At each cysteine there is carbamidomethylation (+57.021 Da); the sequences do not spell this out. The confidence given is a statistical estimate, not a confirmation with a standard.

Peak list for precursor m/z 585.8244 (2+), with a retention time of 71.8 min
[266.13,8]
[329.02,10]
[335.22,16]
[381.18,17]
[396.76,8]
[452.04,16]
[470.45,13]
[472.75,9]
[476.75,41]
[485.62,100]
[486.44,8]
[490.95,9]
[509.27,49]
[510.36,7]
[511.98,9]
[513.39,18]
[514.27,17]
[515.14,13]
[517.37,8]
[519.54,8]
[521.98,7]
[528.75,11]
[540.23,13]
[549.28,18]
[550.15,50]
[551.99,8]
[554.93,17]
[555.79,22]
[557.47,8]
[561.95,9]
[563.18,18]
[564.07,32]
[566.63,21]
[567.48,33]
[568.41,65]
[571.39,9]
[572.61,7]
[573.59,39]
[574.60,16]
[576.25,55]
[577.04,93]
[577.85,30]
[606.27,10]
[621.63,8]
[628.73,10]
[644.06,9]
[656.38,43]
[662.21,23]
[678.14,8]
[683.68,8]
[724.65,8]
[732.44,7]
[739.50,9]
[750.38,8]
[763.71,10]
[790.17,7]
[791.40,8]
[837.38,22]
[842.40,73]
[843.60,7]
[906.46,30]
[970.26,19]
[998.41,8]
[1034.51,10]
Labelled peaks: 381.18 y(3)+, 509.27 y(5)+, 656.38 y(6)+, 842.40 y(7)+, 485.62 y(8)++, 329.02 b(3)+, 662.21 b(5)+, 577.04 precursor-H2O++, 510.36 y(5)+ iso1
Possible identities: {"SLQWFGATVR[Label:13C(6)]": "99%"}
Modified residues: a heavy SILAC label on R10
Monoisotopic mass: 1169.6289 Da
Precursor error: +4.6 ppm
Share of listed intensity explained: 31%
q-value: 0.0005
Protein match: Integrin alpha-5 (Itga5, P11688)
Position in protein: 141-150
Species: Mus musculus
Order not shown by the fragments: S1-L2, G6-A7, T8-R10

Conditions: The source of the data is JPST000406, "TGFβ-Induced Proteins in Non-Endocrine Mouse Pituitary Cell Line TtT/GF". The sample analysed here came from Mus musculus. Sample details: strain: TtT/GF; material: cultured cells; silac mix: vehicle (light) and SB431542 TGFβ receptor I inhibitor (heavy); fraction: fraction 22. The proteins were cleaved with trypsin. The data come from LTQ Orbitrap. Expect fragment mass errors of up to 0.5 m/z.